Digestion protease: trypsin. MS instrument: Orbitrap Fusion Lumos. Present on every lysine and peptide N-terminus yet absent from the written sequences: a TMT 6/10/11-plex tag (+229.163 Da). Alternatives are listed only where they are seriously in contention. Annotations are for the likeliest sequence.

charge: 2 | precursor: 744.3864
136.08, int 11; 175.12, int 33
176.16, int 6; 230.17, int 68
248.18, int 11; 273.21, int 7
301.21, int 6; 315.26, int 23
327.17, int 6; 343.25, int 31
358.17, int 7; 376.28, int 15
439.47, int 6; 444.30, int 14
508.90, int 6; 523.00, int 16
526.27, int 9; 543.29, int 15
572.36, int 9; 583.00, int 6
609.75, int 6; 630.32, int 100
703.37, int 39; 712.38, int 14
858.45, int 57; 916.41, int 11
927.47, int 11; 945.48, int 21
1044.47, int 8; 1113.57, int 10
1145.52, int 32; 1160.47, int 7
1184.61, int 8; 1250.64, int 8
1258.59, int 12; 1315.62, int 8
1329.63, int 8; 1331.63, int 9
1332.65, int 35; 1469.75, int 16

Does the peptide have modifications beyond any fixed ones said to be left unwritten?
No modification to report.

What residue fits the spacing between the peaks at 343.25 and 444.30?
The gap equals 101.05 and corresponds to threonine (T), which has a residue mass of 101.05.

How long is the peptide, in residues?
Residues: 12.

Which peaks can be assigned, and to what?
175.12,y1
543.29,y5
630.32,y6
916.41,y9
1044.47,y10
1145.52,y11
343.25,b1
444.30,b2
572.36,b3
858.45,b6
945.48,b7
1113.57,b9
1184.61,b10
358.17,y3-NH3
526.27,y5-NH3
927.47,b7-H2O
315.26,a1
327.17,int SPAA
230.17,cleaved tag

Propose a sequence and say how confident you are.
LTQNGDSPAAER
Conf.: 99%